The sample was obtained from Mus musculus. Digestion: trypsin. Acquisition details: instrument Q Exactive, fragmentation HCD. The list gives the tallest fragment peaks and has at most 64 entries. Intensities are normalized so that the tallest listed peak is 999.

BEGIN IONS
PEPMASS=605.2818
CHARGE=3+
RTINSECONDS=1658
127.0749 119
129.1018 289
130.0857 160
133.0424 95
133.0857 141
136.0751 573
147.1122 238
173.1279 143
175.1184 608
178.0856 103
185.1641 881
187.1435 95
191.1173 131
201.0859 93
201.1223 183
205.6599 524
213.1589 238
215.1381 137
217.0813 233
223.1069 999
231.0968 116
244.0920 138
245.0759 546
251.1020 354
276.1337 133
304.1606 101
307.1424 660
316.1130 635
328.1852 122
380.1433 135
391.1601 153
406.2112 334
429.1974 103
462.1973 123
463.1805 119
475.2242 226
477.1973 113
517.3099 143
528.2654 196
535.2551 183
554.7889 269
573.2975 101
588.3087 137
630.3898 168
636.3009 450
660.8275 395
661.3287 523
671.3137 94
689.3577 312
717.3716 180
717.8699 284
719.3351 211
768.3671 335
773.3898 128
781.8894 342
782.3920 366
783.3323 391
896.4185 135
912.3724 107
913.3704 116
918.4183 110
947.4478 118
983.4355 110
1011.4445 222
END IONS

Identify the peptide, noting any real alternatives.
LVDEAFQDLM(+15.99)TEVC(+57.02)K [0.99]

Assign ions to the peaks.
147.11	y1
307.14	y2
406.21	y3
535.26	y4
636.30	y5
783.33	y6
896.42	y7
1011.44	y8
213.16	b2
328.19	b3
528.27	b5
918.42	b8
129.10	y1-H2O
130.09	y1-NH3
719.34	y6-CH4SO
947.45	y8-CH4SO
185.16	a2
316.11	internal DEA
391.16	internal FQD
462.20	internal AFQD
463.18	internal DEAF
477.20	internal DLM(+15.99)T
133.04	imm(C(cam))

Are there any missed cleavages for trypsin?
None were missed.

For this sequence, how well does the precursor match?
m/z calculated: 605.2831. Resulting error: -2.1 ppm.

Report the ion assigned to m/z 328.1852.
At m/z 328.1852: b3, corresponding to the first 3 residues (LVD), charge 1+.

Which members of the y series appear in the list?
y1, y2, y3, y4, y5, y6, y7 and y8.